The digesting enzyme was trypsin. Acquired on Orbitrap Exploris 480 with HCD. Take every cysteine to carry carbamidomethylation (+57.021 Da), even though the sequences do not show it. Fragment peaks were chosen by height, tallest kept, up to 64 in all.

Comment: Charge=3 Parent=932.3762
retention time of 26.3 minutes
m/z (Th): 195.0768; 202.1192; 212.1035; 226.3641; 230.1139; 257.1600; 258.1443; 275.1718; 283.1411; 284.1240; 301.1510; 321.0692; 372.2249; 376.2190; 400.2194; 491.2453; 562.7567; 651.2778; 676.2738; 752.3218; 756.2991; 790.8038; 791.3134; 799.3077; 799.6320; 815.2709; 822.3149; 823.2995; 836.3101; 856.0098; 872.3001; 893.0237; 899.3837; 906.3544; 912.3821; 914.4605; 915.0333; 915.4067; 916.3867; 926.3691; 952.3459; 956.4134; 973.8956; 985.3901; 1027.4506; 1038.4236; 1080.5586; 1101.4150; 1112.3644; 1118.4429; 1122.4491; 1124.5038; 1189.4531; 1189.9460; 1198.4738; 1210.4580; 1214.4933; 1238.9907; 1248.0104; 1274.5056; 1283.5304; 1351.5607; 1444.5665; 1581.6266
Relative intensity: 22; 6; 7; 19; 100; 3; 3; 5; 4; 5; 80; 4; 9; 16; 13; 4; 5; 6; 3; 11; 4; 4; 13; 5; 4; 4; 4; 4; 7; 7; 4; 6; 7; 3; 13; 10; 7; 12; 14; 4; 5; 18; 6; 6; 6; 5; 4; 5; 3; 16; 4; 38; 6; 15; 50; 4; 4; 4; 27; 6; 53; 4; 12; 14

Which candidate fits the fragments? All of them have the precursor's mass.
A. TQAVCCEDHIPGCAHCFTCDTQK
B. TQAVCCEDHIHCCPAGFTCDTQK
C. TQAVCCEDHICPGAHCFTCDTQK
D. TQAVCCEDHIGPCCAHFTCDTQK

Best fit: B
Looking at matched b and y ions, we get 21 for A, 27 for B, 21 for C and 21 for D.

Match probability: 99%
Assignments:
202.1192,a2
212.1035,b2-H2O
230.1139,b2
257.1600,y2-H2O
258.1443,y2-NH3
275.1718,y2
283.1411,b3-H2O
284.1240,b3-NH3
301.1510,b3
321.0692,internal CC
372.2249,a4
376.2190,y3
400.2194,b4
491.2453,y4
562.7567,y10 2+
651.2778,y5
676.2738,b11 2+
752.3218,y6
756.2991,b12 2+
791.3134,y13 2+
836.3101,b13 2+
856.0098,y21 3+
899.3837,y7
916.3867,y15 2+
926.3691,parent-H2O 3+
956.4134,y8
973.8956,y16 2+
1027.4506,y9
1038.4236,y17 2+
1101.4150,b9
1118.4429,y18 2+
1124.5038,y10
1189.4531,y19-H2O 2+
1189.9460,y19-NH3 2+
1210.4580,b20 2+
1214.4933,b10
1238.9907,y20-H2O 2+
1274.5056,y21-H2O 2+
1351.5607,b11
1444.5665,y12
1581.6266,y13